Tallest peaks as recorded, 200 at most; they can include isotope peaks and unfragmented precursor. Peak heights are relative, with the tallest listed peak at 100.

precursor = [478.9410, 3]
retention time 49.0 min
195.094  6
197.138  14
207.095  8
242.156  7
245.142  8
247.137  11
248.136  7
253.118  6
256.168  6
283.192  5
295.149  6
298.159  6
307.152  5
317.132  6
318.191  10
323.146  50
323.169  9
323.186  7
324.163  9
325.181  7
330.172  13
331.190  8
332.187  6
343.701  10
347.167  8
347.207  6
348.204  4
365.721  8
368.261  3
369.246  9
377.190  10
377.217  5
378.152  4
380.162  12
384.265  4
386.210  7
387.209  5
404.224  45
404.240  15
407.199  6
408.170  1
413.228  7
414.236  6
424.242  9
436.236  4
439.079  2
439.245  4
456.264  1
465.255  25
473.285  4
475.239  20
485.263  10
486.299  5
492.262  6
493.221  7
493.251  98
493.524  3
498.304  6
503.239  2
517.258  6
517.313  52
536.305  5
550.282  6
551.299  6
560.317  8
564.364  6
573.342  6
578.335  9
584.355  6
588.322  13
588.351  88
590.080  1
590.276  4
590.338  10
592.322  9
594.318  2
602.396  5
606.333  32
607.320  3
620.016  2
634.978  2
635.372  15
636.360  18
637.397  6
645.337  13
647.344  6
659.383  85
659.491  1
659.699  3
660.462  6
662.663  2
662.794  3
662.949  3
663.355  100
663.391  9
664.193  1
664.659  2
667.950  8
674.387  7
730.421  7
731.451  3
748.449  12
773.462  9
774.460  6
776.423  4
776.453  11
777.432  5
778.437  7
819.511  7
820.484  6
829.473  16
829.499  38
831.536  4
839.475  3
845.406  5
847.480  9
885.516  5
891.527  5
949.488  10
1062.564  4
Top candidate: HGGALGLGLAALGTAR [almost certain]
Calculated mass: 1433.8103 Da
Precursor error: -6.4 ppm
Intensity explained: 56%
Bonds covered: 10 of 15
Residues whose order the peaks leave open: H1-A4, T14-R16
Peaks accounted for: 347.207 y(3), 404.224 y(4), 517.313 y(5), 588.351 y(6), 659.383 y(7), 829.499 y(9), 323.146 b(4), 436.236 b(5), 493.251 b(6), 606.333 b(7), 663.355 b(8), 332.187 b(8)++, 776.453 b(9), 847.480 b(10), 424.242 b(10)++, 330.172 y(3)-NH3, 386.210 y(4)-H2O, 475.239 b(6)-H2O, 588.322 b(7)-H2O, 645.337 b(8)-H2O, 829.473 b(10)-H2O, 465.255 a(6), 748.449 a(9), 256.168 int LAA

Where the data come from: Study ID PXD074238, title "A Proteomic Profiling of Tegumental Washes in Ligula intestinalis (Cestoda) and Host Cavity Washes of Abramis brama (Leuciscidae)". The study characterises the host–parasite interface between Ligula intestinalis plerocercoids and their fish host, the common bream. Proteomes of tegumental washes from the parasite surface and of body cavity washes from infected and uninfected bream were compared, with each sample run in duplicate. Digested with trypsin. Instrument used: timsTOF Pro.